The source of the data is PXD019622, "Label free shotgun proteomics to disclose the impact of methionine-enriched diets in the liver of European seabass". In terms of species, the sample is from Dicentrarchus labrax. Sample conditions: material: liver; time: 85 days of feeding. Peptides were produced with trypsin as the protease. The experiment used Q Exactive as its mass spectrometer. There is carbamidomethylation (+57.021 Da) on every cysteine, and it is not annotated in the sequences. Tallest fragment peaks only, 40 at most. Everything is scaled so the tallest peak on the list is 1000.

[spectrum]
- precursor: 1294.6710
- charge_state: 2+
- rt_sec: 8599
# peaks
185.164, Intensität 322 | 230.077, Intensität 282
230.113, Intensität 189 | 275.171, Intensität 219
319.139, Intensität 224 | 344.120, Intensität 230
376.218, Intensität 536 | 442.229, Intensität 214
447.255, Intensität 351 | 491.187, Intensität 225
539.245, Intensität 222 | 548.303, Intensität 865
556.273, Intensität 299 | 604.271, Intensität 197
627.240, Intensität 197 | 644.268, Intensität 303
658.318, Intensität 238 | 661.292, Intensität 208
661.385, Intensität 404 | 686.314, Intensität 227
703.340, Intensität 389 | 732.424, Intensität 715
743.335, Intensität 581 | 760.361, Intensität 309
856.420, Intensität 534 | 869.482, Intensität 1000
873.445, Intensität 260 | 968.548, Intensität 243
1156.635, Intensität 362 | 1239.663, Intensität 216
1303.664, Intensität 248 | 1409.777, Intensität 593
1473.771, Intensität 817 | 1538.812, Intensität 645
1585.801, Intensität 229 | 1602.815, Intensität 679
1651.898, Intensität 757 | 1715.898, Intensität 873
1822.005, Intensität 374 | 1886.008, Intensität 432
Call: VINDNFGIIEGLM[Oxidation]STVHAITATQK
Confidence: 0.99
Other possibilities: -
Modified residues: oxidation on M13
Molecular formula: C113H186N30O37S
Monoisotopic mass: 2587.3316 Da
Error: -1.6 ppm
Matched intensity: 93%
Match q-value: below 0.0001
Annotated peaks: y2 at 275.171 | y3 at 376.218 | y4 at 447.255 | y5 at 548.303 | y6 at 661.385 | y7 at 732.424 | y8 at 869.482 | y9 at 968.548 | y11 at 1156.635 | y12 at 1303.664 | y14 at 1473.771 | y15 at 1602.815 | y16 at 1715.898 | y18 at 1886.008 | b4 at 442.229 | b5 at 556.273 | b6 at 703.340 | b7 at 760.361 | b8 at 873.445 | y12-CH4SO at 1239.663 | y14-CH4SO at 1409.777 | y15-CH4SO at 1538.812 | y15-NH3 at 1585.801 | y16-CH4SO at 1651.898 | y18-CH4SO at 1822.005 | b5-NH3 at 539.245 | b6-NH3 at 686.314 | b7-NH3 at 743.335 | b8-NH3 at 856.420 | a2 at 185.164 | ND internal at 230.077 | TQ internal at 230.113 | NFG internal at 319.139 | NDN internal at 344.120 | NDNF internal at 491.187